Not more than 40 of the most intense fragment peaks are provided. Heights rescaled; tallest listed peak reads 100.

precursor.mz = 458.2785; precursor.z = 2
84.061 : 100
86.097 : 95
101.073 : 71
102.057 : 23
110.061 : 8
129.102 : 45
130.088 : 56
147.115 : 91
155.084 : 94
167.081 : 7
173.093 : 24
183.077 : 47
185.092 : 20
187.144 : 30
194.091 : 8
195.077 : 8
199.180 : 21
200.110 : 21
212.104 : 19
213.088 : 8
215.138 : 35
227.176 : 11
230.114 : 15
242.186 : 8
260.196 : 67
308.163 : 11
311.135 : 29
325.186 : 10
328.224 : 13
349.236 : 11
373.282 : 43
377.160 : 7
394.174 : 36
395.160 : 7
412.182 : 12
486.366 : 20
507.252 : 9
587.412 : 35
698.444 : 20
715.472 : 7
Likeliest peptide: EAQTLLLK (99%)
Mods: none; Mass error: -1.3 ppm; Bonds covered: 6 of 7; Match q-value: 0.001; Protein match: Fructose-bisphosphate aldolase (LOC725455, A0A7M7MTN4); Residues: 340-347; Species: Apis mellifera; Measured neutral mass: 914.542 Da; Residues the ladder does not order: E1-A2
Fragment annotation: [(86.097, "imm. L/I"), (101.073, "imm. Q"), (102.057, "a1"), (129.102, "y1-H2O"), (130.088, "y1-NH3"), (147.115, "y1"), (173.093, "a2"), (183.077, "b2-H2O"), (187.144, "int TL-CO"), (199.180, "int LL-CO"), (212.104, "int QT-H2O"), (215.138, "int TL"), (227.176, "int LL"), (230.114, "int QT"), (242.186, "y2-H2O"), (260.196, "y2"), (311.135, "b3-H2O"), (328.224, "int TLL"), (349.236, "y6-H2O++"), (373.282, "y3"), (412.182, "b4-H2O"), (486.366, "y4"), (587.412, "y5"), (698.444, "y6-NH3"), (715.472, "y6")]

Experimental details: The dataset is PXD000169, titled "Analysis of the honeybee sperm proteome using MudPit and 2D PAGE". The sample was taken from Apis mellifera. The study catalogues the proteins of honeybee sperm. Sperm was separated from seminal fluid of pooled ejaculates from sexually mature males and analysed by 2D PAGE with LC-MS of spots and by gel-free MudPIT. Semen from mature males pooled, sperm pelleted by repeated centrifugation in Hayes solution; trypsin digestion; MudPIT: strong cation exchange then C18 reverse-phase HPLC on Agilent QTOF; 2D PAGE spots on C18 with Agilent ion trap. Recorded for this sample: material: sperm; time: adult male, 2-3 weeks after emergence; method: MudPIT, strong cation exchange then C18, Agilent QTOF. Digestion was done with trypsin.